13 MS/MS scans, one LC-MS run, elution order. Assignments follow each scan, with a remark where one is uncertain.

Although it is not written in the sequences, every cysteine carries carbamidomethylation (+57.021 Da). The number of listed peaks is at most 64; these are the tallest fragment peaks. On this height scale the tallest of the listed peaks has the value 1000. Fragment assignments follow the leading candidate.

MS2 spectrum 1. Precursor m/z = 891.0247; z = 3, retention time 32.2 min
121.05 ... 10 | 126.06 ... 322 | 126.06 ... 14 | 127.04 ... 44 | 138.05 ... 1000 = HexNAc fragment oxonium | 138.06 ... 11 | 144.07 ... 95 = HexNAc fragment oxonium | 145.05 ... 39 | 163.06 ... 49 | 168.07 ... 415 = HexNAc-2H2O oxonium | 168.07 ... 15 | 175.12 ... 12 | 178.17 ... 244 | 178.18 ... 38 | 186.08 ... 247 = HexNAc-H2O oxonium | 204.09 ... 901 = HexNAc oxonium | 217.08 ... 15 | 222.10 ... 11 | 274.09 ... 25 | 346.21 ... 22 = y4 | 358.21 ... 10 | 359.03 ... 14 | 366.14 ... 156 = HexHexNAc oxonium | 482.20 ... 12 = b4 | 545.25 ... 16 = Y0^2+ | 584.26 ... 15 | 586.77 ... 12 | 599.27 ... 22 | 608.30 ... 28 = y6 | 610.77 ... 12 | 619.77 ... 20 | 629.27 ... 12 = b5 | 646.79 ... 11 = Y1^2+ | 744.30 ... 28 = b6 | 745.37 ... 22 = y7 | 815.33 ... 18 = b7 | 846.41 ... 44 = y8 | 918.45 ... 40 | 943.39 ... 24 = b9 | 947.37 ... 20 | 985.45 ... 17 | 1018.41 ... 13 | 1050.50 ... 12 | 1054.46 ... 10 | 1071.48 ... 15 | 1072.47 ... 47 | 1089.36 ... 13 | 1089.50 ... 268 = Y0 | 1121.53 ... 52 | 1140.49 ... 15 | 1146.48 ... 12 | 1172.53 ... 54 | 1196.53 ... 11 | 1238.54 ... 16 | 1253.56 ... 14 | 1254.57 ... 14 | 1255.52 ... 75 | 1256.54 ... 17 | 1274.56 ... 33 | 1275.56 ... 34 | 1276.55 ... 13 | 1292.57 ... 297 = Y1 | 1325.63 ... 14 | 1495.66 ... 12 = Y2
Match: N[+1581.5551]ETHFDAGAK
Conf.: 90%
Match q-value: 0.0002 | Neutral mass: 2670.052 Da | Stretches of unproven order: N1-E2, G8-A9

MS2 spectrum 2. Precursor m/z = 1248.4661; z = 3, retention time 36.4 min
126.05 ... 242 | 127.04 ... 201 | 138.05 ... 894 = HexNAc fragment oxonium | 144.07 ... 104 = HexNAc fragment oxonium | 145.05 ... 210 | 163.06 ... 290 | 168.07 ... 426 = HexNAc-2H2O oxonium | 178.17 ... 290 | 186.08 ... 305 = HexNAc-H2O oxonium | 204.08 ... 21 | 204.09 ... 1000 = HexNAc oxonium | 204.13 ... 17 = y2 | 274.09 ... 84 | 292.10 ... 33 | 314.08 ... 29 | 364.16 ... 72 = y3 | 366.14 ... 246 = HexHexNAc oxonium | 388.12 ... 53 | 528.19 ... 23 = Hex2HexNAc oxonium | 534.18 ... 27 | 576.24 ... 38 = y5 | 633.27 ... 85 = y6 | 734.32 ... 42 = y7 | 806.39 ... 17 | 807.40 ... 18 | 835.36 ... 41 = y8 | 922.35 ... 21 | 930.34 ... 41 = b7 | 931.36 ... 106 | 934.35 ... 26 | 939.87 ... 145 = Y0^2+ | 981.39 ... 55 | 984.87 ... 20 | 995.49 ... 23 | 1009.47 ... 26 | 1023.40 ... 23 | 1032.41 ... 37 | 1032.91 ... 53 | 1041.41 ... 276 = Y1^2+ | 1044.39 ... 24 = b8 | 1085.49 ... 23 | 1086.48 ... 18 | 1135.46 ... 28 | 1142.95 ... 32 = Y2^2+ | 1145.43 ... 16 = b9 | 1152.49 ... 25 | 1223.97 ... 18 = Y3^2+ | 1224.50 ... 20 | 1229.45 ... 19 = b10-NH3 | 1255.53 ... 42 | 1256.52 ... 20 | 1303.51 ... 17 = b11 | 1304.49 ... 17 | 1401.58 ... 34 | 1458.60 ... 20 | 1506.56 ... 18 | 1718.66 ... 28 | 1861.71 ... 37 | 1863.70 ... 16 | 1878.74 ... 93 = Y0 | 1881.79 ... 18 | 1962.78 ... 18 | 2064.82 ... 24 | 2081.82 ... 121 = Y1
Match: LTCECEHNTTGPDCGK, glycosylated (about 1865 Da of glycan, composition uncertain)
Conf.: 90%
Neutral mass: 3742.376 Da

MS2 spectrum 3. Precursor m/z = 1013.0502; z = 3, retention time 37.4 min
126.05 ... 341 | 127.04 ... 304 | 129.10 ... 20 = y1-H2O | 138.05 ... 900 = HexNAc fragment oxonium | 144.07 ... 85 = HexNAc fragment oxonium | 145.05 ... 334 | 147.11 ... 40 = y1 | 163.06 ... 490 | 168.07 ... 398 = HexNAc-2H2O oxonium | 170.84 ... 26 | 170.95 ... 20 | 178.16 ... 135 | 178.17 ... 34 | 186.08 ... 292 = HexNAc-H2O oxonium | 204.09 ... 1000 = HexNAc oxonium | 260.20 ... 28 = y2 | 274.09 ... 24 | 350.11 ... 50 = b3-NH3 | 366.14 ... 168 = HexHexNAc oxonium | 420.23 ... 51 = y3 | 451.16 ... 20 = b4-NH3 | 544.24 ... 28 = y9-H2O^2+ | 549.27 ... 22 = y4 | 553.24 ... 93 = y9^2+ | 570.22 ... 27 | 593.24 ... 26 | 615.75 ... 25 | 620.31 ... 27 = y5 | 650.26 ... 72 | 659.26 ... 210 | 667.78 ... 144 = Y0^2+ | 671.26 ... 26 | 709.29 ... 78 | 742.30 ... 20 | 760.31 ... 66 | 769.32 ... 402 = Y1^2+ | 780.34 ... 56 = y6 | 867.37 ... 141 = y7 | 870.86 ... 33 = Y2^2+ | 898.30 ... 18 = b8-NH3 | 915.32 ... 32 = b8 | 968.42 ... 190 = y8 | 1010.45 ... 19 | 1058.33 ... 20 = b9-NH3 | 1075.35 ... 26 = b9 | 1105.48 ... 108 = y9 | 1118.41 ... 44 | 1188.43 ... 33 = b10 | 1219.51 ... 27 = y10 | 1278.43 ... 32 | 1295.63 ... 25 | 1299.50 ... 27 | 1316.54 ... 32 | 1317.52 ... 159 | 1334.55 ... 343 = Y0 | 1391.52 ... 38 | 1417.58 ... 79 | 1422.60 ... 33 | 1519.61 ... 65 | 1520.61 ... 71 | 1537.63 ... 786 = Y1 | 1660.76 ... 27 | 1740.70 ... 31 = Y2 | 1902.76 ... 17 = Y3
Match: DN[+1702.5813]HTSCAECLK
Conf.: 90%
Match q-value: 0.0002 | Neutral mass: 3036.129 Da | Stretches of unproven order: none

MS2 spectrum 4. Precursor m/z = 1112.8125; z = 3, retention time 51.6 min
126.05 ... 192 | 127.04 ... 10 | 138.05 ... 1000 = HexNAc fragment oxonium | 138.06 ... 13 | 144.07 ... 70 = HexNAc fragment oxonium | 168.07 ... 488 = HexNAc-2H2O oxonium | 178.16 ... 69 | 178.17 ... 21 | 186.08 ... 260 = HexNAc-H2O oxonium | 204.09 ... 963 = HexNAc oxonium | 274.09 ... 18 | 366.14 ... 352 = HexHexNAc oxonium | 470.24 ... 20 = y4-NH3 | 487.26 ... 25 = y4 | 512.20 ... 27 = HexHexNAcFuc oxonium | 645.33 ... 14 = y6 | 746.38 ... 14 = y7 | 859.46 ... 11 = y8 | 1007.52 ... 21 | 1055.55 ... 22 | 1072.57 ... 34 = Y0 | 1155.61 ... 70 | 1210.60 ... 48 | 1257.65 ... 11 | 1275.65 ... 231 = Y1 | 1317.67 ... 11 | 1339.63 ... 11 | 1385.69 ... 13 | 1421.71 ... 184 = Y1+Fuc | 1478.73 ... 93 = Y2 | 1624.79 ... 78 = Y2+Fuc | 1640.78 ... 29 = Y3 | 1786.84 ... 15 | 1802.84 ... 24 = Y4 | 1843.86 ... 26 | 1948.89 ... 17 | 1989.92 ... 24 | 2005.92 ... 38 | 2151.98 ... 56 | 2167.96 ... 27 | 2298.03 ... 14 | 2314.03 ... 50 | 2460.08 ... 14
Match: VNLTGTPSQR, glycosylated (about 2264 Da of glycan, composition uncertain)
Conf.: 90%
Neutral mass: 3335.416 Da

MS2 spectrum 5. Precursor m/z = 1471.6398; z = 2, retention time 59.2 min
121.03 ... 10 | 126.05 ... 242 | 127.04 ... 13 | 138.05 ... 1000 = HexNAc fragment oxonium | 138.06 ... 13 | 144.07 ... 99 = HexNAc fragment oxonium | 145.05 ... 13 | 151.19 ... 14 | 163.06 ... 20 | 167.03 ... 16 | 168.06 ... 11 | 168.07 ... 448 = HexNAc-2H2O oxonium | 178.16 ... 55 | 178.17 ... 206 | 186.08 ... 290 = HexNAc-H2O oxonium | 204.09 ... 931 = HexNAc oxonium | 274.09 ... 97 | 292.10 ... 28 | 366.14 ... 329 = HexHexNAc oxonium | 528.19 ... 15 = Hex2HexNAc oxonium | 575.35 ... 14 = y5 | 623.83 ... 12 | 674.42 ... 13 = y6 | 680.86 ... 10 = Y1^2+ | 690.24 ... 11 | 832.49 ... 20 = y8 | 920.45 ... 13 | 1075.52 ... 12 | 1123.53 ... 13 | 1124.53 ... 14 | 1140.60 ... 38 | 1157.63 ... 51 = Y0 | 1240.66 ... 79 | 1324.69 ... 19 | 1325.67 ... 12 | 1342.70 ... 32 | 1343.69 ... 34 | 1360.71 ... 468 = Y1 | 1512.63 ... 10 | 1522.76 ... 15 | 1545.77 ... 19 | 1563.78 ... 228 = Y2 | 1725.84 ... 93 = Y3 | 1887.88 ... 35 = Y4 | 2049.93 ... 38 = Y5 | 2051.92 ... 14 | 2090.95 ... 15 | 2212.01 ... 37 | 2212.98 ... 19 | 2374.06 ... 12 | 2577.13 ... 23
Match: NPNGTVTVISR plus an N-glycan near 1785 Da; its composition is open
Conf.: 90%
Neutral mass: 2941.265 Da

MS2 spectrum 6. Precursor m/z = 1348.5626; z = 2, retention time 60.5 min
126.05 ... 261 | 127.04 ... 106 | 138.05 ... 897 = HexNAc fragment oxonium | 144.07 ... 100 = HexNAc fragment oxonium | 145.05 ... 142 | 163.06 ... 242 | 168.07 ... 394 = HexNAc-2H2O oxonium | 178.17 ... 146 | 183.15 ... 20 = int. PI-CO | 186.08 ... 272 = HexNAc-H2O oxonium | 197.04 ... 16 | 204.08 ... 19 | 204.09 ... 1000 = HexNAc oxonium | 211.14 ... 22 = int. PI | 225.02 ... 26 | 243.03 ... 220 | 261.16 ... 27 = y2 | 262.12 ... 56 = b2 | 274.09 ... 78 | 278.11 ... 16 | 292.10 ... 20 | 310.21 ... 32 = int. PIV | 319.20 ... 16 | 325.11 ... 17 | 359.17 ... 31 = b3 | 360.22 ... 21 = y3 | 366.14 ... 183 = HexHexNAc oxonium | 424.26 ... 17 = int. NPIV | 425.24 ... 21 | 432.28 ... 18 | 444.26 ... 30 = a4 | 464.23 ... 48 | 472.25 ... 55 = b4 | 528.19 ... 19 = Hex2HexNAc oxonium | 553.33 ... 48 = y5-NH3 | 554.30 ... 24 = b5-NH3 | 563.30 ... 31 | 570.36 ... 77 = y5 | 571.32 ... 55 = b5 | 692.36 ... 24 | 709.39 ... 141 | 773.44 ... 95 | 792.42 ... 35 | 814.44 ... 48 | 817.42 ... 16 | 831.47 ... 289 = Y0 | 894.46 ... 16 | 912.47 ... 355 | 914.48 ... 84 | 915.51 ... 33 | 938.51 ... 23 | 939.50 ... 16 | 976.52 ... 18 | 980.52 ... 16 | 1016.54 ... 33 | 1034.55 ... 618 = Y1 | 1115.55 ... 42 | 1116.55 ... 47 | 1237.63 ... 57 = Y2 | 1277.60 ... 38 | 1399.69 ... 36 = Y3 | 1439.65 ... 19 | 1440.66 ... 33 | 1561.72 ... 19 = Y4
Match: FNPIVNK, glycosylated (about 1865 Da of glycan, composition uncertain)
Conf.: 90%
Neutral mass: 2695.111 Da

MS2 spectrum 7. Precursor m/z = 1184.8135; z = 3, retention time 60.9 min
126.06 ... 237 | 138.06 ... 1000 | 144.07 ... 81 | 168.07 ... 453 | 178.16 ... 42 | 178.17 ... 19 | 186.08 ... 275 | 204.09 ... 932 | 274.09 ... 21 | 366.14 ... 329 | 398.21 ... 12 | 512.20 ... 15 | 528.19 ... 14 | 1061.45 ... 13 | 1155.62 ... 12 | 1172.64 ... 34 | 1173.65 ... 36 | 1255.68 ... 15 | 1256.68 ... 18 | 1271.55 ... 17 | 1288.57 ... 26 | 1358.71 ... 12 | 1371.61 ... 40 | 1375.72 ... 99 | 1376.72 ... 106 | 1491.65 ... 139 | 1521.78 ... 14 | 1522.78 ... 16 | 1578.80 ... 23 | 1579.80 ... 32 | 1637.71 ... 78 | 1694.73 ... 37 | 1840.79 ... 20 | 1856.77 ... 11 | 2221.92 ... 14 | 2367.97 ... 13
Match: no confident match
Neutral mass: 3551.419 Da

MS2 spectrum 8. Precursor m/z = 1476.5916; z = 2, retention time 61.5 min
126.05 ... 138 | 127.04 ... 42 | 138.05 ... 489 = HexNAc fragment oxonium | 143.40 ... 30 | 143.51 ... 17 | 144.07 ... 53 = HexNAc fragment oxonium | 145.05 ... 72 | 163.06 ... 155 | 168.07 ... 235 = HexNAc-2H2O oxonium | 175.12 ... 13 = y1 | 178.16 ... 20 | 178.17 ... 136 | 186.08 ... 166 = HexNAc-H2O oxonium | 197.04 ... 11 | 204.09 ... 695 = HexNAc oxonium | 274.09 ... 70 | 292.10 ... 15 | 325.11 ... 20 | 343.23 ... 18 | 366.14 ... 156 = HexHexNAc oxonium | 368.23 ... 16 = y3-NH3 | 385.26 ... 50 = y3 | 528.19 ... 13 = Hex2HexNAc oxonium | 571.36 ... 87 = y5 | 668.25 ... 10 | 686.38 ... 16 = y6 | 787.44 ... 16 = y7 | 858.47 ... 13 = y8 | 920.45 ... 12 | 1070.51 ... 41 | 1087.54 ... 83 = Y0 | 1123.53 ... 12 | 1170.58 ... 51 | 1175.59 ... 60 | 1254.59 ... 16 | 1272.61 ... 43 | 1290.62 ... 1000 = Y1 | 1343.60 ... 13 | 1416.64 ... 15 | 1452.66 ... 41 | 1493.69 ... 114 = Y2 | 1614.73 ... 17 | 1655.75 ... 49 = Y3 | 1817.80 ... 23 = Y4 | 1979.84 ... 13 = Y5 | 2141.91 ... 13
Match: DNATDSVPLR, glycosylated (about 1865 Da of glycan, composition uncertain)
Conf.: 90%
Neutral mass: 2951.169 Da

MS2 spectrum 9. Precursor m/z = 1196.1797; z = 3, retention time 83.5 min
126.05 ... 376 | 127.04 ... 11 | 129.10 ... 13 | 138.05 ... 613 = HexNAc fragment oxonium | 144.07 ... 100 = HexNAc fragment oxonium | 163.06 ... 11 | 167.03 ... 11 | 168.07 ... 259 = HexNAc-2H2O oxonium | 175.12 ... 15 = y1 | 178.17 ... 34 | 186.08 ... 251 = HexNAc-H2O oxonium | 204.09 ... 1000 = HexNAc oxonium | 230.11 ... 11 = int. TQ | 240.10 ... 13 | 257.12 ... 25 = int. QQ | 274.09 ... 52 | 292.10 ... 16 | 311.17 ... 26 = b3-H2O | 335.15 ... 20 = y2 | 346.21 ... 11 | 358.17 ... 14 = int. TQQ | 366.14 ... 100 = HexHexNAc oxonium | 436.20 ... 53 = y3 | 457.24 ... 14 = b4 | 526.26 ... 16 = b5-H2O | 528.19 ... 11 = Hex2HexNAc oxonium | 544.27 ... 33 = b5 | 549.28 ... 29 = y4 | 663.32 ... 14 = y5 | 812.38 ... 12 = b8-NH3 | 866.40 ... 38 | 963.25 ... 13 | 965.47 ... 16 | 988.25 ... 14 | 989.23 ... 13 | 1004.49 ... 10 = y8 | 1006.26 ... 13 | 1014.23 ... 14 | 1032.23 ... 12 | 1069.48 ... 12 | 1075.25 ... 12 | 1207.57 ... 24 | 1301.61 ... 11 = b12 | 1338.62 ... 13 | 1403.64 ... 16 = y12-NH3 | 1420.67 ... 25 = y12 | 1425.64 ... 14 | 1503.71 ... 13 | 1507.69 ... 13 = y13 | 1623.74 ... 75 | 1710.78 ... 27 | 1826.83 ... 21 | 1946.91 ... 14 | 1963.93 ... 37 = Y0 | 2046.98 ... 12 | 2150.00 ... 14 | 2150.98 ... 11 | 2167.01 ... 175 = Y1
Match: VTQQSPTSMNQVNLTCR, glycosylated (about 1623 Da of glycan, composition uncertain)
Conf.: 90%
Neutral mass: 3585.517 Da

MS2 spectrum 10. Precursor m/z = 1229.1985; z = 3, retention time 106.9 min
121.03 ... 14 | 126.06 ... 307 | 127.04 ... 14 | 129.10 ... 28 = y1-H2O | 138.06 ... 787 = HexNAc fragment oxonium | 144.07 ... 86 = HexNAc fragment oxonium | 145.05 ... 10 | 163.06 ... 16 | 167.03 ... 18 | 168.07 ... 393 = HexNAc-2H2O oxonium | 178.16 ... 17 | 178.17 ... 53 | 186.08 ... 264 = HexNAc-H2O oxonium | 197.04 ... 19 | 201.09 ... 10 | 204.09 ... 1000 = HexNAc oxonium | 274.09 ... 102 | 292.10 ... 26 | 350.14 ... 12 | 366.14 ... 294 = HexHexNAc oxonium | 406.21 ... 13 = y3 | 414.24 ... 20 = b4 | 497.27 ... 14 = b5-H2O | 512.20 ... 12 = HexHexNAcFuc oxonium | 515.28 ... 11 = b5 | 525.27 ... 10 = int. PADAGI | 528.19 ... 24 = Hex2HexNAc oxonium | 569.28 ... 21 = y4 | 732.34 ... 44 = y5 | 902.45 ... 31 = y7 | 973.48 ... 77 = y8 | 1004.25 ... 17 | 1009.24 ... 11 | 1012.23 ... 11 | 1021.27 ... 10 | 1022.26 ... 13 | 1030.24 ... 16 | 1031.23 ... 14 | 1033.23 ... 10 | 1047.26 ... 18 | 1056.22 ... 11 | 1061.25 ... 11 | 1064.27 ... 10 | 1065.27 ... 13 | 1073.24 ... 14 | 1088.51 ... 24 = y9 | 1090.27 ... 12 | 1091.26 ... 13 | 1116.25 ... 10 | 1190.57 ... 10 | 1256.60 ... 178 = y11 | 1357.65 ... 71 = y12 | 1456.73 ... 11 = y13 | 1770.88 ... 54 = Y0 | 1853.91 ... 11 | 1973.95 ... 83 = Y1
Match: ISNVTPADAGIYYCVK carrying about 1915 Da of N-glycan of unsettled composition
Conf.: 90%
Neutral mass: 3684.574 Da

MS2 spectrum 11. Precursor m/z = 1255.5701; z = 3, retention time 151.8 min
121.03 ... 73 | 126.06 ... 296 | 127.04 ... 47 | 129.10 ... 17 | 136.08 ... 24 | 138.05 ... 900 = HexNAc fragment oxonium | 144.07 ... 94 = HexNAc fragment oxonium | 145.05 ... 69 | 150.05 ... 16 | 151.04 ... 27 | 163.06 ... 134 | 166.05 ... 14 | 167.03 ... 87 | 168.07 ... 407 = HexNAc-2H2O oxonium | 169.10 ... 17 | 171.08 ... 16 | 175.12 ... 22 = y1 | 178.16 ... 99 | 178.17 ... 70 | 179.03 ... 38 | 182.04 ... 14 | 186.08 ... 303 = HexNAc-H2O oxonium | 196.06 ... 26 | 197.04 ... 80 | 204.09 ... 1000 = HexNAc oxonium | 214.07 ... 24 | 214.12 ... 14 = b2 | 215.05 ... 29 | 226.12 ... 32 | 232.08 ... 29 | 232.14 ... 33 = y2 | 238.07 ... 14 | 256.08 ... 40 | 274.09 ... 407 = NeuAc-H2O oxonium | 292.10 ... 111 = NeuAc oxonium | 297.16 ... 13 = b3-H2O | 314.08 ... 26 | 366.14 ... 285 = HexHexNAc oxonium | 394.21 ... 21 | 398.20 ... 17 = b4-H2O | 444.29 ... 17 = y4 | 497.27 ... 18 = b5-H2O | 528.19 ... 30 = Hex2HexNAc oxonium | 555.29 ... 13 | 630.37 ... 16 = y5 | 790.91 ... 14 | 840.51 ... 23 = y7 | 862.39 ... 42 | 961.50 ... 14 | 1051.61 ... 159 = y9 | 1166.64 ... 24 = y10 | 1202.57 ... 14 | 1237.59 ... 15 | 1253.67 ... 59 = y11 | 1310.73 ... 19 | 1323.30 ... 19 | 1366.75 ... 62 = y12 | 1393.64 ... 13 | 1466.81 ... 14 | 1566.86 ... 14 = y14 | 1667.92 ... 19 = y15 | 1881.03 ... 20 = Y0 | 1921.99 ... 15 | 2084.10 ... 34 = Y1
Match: NVTTVLSDPNPIWLVGR carrying about 1882 Da of N-glycan of unsettled composition, taking the precursor as the M+2 isotope peak
Conf.: 90%
Neutral mass: 3763.688 Da

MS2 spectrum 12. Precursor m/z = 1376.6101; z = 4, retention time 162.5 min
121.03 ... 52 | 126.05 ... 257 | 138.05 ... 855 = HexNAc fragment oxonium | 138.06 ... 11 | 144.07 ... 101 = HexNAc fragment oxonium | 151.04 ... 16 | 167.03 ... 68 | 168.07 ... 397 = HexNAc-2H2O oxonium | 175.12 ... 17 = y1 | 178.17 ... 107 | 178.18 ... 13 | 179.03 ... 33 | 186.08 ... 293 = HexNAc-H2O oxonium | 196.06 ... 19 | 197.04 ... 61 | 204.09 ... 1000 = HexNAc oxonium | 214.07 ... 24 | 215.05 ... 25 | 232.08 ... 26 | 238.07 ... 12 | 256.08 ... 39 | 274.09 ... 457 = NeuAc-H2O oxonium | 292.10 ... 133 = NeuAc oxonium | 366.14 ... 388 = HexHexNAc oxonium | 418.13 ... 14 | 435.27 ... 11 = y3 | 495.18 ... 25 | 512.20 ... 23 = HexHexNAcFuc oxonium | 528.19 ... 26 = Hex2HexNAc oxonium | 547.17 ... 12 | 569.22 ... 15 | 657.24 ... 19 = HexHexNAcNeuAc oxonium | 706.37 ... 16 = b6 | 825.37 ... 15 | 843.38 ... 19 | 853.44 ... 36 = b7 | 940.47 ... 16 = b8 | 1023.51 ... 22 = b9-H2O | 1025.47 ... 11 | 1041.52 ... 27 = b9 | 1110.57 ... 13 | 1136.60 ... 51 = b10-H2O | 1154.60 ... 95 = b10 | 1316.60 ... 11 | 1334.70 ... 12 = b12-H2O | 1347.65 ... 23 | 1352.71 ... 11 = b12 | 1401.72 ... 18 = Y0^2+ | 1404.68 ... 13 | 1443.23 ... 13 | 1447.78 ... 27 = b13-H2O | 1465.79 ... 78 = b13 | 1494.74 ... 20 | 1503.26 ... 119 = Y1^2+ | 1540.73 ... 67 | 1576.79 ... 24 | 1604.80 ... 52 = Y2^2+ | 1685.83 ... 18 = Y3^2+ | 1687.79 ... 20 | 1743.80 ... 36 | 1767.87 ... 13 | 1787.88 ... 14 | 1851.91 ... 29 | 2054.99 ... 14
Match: VVLPCHFSTLPTLPPNYNTSEFLR plus an N-glycan near 2700 Da; its composition is open, taking the precursor as the M+1 isotope peak
Conf.: 90%
Neutral mass: 5502.411 Da

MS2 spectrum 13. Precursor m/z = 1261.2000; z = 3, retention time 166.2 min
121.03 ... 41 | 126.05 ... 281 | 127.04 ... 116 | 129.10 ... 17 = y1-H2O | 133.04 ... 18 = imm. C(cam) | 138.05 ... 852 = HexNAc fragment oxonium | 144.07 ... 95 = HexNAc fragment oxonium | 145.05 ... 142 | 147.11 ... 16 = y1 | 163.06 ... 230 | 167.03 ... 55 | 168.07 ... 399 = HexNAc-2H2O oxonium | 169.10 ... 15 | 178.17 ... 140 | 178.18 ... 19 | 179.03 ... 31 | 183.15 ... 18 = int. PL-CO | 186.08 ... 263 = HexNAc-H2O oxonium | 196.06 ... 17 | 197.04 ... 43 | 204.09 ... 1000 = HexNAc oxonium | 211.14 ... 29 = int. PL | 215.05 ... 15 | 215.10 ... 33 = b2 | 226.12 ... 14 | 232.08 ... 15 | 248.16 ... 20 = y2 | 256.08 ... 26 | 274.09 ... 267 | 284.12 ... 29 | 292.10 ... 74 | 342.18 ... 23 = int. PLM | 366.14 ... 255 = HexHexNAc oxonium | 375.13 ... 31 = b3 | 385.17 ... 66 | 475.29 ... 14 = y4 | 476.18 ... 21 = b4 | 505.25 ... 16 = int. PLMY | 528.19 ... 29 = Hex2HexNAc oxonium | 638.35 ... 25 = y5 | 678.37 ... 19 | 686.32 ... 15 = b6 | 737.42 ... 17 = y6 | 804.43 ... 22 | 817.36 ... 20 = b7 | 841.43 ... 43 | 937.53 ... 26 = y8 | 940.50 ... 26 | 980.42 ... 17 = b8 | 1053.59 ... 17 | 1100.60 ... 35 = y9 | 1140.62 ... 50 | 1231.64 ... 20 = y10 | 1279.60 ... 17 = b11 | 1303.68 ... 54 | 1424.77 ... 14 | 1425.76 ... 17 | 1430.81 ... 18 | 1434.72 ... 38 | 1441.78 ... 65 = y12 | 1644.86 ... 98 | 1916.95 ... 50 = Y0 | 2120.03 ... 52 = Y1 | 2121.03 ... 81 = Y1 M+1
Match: VDCTPLMYSLVYNLTK with an N-glycan of about 1865 Da, composition not settled
Conf.: 90%
Neutral mass: 3780.578 Da

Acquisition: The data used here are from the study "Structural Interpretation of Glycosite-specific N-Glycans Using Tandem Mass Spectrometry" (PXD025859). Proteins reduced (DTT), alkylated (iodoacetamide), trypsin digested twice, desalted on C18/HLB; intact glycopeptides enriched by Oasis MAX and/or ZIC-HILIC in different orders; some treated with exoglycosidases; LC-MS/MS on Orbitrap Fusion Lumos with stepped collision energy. Sample conditions: organism: Mus musculus; material: brain; treatment: untreated; extract: C18 desalting, MAX then HILIC glycopeptide enrichment. Digestion of the proteins employed trypsin. How were the spectra acquired? On Orbitrap Fusion Lumos, using HCD.